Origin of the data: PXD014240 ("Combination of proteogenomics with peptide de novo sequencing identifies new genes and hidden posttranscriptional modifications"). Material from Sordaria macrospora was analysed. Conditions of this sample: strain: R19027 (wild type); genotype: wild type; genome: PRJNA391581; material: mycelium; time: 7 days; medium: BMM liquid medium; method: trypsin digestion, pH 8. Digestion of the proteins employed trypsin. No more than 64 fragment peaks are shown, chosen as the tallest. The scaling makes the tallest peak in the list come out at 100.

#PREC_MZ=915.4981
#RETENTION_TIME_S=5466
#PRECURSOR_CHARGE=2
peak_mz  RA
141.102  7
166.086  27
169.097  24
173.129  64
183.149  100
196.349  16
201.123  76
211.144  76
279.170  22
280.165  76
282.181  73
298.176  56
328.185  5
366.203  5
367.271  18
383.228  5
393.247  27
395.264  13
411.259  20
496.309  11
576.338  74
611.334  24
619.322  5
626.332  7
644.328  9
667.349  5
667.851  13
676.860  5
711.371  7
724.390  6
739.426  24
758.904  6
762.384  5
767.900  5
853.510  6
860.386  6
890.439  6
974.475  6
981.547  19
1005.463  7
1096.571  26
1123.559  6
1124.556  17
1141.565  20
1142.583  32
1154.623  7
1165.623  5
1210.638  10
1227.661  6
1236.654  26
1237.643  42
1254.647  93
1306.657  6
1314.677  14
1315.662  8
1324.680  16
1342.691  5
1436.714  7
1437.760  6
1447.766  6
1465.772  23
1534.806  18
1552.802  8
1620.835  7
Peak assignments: 141.10 [int. PA-CO]; 166.09 [y1]; 169.10 [int. PA]; 173.13 [int. IS-CO]; 183.15 [a2]; 201.12 [int. IS]; 211.14 [b2]; 279.17 [y2]; 280.17 [int. PIS-H2O]; 282.18 [b3]; 298.18 [int. PIS]; 366.20 [y3]; 367.27 [a4]; 383.23 [int. PALT]; 395.26 [b4]; 411.26 [int. PISL]; 496.31 [b5]; 576.34 [y5]; 611.33 [b6]; 619.32 [b12-NH3 2+]; 667.35 [b13-H2O 2+]; 667.85 [y12 2+]; 724.39 [b14-NH3 2+]; 739.43 [b7]; 767.90 [b15-NH3 2+]; 981.55 [b9]; 1096.57 [b10]; 1236.65 [b12-H2O]; 1237.64 [b12-NH3]; 1254.65 [b12]; 1447.77 [b14-NH3]; 1534.81 [b15-NH3]
Sequence: IPALTDKLEDGTPISLF (99%)
Molecular formula: C84H136N18O27 | Calculated mass: 1828.9822 Da | Precursor mass error: -0.3 ppm | Matched intensity: 77% | Cleavages seen: 12 of 16 | Protein's organism: Sordaria macrospora | Specificity: one end was not made by the enzyme